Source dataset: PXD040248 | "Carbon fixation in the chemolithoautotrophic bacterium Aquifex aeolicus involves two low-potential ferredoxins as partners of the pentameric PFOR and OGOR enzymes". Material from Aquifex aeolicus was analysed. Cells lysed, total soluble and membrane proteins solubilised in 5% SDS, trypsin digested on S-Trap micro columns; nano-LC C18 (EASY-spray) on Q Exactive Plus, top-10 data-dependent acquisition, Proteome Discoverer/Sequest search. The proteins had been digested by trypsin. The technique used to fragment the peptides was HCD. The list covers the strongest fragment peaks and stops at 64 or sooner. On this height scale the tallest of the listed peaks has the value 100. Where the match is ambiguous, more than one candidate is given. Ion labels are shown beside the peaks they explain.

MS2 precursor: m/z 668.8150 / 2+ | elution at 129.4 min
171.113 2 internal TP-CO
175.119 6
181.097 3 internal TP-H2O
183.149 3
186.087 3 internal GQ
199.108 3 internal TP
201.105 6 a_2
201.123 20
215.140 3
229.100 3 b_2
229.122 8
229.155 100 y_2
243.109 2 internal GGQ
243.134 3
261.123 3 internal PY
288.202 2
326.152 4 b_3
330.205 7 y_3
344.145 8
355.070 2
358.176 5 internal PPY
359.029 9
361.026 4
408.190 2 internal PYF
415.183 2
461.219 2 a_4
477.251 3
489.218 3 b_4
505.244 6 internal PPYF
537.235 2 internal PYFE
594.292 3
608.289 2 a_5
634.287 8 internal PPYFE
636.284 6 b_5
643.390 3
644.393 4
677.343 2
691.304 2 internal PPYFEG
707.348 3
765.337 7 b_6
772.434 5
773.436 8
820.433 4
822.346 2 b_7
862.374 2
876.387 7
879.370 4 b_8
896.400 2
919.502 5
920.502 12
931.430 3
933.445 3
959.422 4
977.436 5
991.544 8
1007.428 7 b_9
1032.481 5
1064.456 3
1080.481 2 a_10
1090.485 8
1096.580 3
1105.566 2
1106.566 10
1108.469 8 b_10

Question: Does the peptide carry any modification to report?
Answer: The answer is no.

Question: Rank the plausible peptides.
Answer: {"MPPYFEGGQTPL": "99%"}